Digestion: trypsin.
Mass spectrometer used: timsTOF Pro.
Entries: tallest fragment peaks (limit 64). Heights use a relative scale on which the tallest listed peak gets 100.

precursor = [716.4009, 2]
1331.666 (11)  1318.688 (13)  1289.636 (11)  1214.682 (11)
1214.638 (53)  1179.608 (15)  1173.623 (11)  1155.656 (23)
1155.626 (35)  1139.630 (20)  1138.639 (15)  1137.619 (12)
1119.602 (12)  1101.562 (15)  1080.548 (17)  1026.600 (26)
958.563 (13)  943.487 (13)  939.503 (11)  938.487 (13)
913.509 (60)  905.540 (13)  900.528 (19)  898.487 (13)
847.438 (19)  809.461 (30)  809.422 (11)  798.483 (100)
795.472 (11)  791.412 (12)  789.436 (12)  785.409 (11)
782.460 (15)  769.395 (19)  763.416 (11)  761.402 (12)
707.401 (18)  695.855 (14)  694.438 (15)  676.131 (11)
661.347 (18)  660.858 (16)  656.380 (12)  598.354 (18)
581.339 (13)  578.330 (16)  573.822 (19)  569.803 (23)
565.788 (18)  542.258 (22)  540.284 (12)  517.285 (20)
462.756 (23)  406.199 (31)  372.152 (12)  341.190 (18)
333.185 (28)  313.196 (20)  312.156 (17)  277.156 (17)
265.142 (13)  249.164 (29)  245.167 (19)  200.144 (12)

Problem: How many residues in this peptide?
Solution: 12 residues.

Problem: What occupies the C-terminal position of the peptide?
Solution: Lysine (K)

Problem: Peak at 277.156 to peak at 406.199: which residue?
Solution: That is a gap of 129.043, so it matches glutamate (E) (residue mass 129.043).

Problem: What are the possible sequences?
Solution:
1. IYELDLRPVDAK (prob. 0.99)

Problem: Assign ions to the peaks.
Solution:
- 798.483: y7
- 913.509: y8
- 1214.638: b10
- 1155.626: y10
- 406.199: b3
- 249.164: a2
- 1026.600: y9
- 569.803: y10-NH3++
- 707.401: prec-H2O++
- 312.156: int. PVD
- 277.156: b2
- 578.330: y10++
- 1318.688: y11
- 1137.619: y10-H2O

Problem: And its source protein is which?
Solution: Rho GTPase-activating protein 5 (ARHGAP5, Q13017), residues 629 to 640.

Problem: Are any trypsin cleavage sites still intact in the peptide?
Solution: None.